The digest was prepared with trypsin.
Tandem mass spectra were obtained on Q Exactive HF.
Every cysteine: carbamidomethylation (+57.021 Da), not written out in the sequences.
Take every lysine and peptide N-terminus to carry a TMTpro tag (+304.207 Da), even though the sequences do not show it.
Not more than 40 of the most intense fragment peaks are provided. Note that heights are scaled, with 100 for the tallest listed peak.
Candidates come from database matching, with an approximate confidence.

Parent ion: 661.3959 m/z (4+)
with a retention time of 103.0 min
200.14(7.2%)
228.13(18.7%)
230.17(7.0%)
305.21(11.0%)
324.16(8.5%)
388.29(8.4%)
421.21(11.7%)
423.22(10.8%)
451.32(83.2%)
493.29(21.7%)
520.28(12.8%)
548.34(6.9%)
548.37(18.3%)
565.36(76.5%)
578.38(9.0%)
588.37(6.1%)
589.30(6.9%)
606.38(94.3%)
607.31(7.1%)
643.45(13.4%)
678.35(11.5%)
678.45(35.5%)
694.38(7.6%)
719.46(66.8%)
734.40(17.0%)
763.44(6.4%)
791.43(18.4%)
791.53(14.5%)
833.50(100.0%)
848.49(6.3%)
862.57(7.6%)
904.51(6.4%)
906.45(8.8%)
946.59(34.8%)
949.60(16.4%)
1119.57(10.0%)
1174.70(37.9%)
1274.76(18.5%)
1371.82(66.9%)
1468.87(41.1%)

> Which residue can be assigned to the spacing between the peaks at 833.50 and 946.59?
The separation is 113.09, consistent with leucine or isoleucine (L/I) at residue mass 113.08.

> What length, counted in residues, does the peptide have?
It has 19 residues.

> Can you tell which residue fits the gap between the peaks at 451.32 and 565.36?
Difference 114.04, in line with asparagine (N) (residue mass 114.04).

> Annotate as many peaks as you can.
m/z 451.32: y1+ +K
m/z 565.36: y2+ +N
m/z 678.45: y3+ +I
m/z 791.53: y4+ +L
m/z 862.57: y5+ +A
m/z 949.60: y6+ +S
m/z 1274.76: y9+ +PEV
m/z 1371.82: y10+ +P
m/z 1468.87: y11+ +P
m/z 493.29: b2+ +ST
m/z 606.38: b3+ +I
m/z 719.46: b4+ +I
m/z 833.50: b5+ +N
m/z 946.59: b6+ +L
m/z 1174.70: b8+ +LD
m/z 548.34: y2-NH3+
m/z 588.37: b3-H2O+
m/z 578.38: a3+
m/z 200.14: int IN-CO
m/z 228.13: int IN
m/z 324.16: int PPE
m/z 421.21: int PPPE
m/z 423.22: int LDPP
m/z 520.28: int PPPEV
m/z 607.31: int PPPEVS
m/z 305.21: whole tag

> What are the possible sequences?
STIINLLDPPPEVSALINK
Probability: 99%